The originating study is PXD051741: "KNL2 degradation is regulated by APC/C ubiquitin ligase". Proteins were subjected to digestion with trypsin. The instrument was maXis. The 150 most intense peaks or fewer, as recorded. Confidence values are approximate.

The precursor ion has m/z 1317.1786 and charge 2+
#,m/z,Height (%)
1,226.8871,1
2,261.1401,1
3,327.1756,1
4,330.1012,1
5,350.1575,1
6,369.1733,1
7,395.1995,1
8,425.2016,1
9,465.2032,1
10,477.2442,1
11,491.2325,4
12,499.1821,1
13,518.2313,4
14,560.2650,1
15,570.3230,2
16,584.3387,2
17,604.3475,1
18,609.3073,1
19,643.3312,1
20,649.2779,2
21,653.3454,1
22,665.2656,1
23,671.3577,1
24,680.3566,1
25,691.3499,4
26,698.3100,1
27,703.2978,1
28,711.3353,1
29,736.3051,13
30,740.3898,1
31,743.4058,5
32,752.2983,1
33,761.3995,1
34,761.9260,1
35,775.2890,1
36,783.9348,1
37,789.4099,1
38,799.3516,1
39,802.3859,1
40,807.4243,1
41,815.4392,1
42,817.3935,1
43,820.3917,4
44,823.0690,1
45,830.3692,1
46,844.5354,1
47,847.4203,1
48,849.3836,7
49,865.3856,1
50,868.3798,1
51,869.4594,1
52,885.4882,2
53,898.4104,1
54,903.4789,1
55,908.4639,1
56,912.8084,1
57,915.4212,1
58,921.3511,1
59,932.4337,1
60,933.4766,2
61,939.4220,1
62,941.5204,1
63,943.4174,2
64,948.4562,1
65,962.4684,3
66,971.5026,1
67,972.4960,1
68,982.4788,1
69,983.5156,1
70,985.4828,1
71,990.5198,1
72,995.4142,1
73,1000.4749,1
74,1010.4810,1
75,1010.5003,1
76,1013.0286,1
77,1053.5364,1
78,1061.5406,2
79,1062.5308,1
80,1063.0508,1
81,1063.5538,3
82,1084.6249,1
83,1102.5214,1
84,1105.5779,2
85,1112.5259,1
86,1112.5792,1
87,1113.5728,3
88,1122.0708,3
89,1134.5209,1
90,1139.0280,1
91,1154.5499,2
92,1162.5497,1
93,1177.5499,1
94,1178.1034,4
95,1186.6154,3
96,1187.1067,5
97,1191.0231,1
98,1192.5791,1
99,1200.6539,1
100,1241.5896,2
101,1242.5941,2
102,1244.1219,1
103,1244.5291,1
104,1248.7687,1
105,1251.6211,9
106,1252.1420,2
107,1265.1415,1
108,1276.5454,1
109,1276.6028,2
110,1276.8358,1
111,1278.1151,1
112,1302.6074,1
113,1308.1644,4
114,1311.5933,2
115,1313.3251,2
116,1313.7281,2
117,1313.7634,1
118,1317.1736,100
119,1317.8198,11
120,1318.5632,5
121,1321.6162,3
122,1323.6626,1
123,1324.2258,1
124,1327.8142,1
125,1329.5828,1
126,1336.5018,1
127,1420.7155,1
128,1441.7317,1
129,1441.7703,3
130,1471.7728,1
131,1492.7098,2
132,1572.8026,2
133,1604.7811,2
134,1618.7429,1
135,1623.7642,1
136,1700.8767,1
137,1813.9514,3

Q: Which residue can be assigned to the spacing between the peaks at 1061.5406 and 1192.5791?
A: With a residue mass of 131.0405, methionine (M) matches the gap of 131.0385.

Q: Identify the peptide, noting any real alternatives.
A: {"VLDELTLTKADLEMQIESLTEEL": 0.99}

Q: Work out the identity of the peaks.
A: 261.1401 [y2], 491.2325 [y4], 653.3454 [b6-H2O], 671.3577 [b6], 691.3499 [y6], 802.3859 [y7-H2O], 820.3917 [y7], 885.4882 [b8], 933.4766 [y8], 1061.5406 [y9], 1063.0508 [b19-H2O^2], 1063.5538 [b19-NH3^2], 1084.6249 [b10], 1113.5728 [b20-H2O^2], 1178.1034 [b21-H2O^2], 1187.1067 [b21^2], 1192.5791 [y10], 1251.6211 [b22^2], 1308.1644 [parent-H2O^2], 1317.1736 [parent^2], 1321.6162 [y11], 1441.7703 [b13], 1572.8026 [b14], 1700.8767 [b15], 1813.9514 [b16]

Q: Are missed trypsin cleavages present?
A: The missed-cleavage count is 1, with no cut after K9.

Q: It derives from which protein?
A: Keratin, type I cytoskeletal 10 (KRT10, P13645, Homo sapiens), residues 258 to 280.

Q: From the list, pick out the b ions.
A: b6, b8, b10, b13, b14, b15, b16, b21 and b22.

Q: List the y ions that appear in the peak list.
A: y2, y4, y6, y7, y8, y9, y10 and y11.